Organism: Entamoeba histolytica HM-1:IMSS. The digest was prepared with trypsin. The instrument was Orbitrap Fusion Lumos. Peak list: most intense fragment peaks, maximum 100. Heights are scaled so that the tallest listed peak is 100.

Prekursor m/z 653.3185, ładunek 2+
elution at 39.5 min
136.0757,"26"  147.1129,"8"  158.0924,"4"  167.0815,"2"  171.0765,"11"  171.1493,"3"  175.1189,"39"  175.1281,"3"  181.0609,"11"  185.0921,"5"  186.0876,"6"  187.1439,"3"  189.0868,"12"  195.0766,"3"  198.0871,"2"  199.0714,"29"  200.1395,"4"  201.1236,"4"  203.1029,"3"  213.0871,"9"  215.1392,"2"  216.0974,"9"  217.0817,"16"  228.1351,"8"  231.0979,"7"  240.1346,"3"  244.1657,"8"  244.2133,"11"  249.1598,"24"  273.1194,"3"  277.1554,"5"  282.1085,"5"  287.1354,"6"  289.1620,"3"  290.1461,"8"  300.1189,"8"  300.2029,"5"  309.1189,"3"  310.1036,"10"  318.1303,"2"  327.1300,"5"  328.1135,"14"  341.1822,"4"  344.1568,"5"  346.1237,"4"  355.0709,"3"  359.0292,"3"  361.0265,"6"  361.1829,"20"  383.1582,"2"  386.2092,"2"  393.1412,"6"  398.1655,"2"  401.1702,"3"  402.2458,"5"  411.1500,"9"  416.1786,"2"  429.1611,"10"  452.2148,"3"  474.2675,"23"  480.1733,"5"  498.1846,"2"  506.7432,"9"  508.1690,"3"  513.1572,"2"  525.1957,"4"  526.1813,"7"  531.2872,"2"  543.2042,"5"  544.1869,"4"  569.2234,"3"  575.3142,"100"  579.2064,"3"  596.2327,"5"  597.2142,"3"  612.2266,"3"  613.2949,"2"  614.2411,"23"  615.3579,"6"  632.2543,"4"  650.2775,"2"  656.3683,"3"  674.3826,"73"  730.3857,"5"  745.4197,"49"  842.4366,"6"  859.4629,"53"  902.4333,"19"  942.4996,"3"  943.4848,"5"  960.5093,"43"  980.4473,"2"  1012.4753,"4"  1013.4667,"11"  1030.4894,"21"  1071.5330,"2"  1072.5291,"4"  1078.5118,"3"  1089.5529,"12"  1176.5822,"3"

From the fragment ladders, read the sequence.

Precursor at m/z 653.3185 and 2+, hence neutral mass 1304.622 Da.

Start at 19.018 (water plus a proton) and follow the y series from the C-terminus:
y1 175.1189: +156.1011 = R
y2 290.1461: +115.0272 = D
y3 361.1829: +71.0368 = A
y4 474.2675: +113.0846 = L/I
y5 575.3142: +101.0467 = T
y6 674.3826: +99.0684 = V
y7 745.4197: +71.0371 = A
y8 859.4629: +114.0432 = N
y9 960.5093: +101.0464 = T
y10 1089.5529: +129.0436 = E
y11 1176.5822: +87.0293 = S
How far from the last y ion to MH+? 129.05 = E

b series, read from the N-terminus, beginning at a proton (1.007):
b2 217.0817: +216.0744 = a gap consistent with D + T, or E + S
b3 346.1237: +129.0420 = E
b 632.2543: +286.1306 = a stretch of undetermined residues

The assignment is ESETNAVTLADR, and calculation gives its mass as 1304.621 Da. Caveat: nothing in these steps tells L from I.

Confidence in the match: high, 99%
Peak annotations: 158.0924 y1-NH3; 175.1189 y1; 186.0876 internal-NA; 187.1439 internal-TL-CO; 189.0868 a2; 198.0871 internal-TN-H2O; 199.0714 b2-H2O; 201.1236 internal-VT; 203.1029 internal-ET-CO; 213.0871 internal-ET-H2O; 215.1392 internal-TL; 216.0974 internal-TN; 217.0817 b2; 231.0979 internal-ET; 273.1194 y2-NH3; 287.1354 internal-TNA; 290.1461 y2; 318.1303 a3; 328.1135 b3-H2O; 344.1568 y3-NH3; 346.1237 b3; 361.1829 y3; 416.1786 internal-ETNA; 429.1611 b4-H2O; 474.2675 y4; 543.2042 b5-H2O; 544.1869 b5-NH3; 575.3142 y5; 614.2411 b6-H2O; 632.2543 b6; 656.3683 y6-H2O; 674.3826 y6; 745.4197 y7; 842.4366 y8-NH3; 859.4629 y8; 942.4996 y9-H2O; 943.4848 y9-NH3; 960.5093 y9; 1071.5330 y10-H2O; 1072.5291 y10-NH3; 1089.5529 y10; 1176.5822 y11